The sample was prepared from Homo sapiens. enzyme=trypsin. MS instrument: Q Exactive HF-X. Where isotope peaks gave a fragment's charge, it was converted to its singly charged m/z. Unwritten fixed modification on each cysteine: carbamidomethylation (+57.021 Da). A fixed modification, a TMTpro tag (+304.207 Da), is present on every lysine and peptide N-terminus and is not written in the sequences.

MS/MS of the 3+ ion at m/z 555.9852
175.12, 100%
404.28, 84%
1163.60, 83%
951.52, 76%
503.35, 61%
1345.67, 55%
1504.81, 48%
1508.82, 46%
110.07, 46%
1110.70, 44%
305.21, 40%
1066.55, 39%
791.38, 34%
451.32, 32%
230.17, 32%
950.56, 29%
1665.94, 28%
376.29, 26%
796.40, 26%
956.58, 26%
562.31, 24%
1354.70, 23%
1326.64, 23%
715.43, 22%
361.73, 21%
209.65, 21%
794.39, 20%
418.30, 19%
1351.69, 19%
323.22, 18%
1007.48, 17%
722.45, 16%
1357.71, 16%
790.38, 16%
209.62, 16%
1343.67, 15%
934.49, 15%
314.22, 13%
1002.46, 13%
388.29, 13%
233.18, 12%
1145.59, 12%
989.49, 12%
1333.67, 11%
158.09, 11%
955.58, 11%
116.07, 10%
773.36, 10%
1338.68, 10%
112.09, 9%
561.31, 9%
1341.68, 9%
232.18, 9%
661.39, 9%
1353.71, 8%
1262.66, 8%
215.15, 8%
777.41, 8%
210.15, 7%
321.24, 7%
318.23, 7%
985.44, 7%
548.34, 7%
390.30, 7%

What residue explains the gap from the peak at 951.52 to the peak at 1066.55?
Taking the difference yields 115.03, in agreement with asparagine (N) with deamidation, residue mass 115.03.

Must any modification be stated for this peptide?
Yes, the peptide has deamidation on N4.

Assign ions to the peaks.
175.12 -> y1+, 722.45 -> y3+, 361.73 -> y3++, 951.52 -> y5+, 1066.55 -> y6+, 1163.60 -> y7+, 1262.66 -> y8+, 404.28 -> b1+, 503.35 -> b2+, 715.43 -> b4+, 158.09 -> y1-NH3+, 934.49 -> y5-NH3+, 1145.59 -> y7-H2O+, 376.29 -> a1+, 1665.94 -> p+, 777.41 -> int N(deam)NDK, 989.49 -> int PN(deam)NDKD, 112.09 -> immonium R-NH3, 305.21 -> whole tag

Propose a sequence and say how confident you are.
VVPN(deam)NDKDR
Match probability: 0.99
Other candidates: none found

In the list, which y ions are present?
y1, y3, y5, y6, y7 and y8.

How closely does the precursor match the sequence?
The calculated m/z comes out at 555.9854, for an error of -0.3 ppm.

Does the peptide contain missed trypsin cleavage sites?
1 missed: after K7.

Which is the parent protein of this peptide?
Filamin-C (FLNC, Q14315), residues 326 to 334.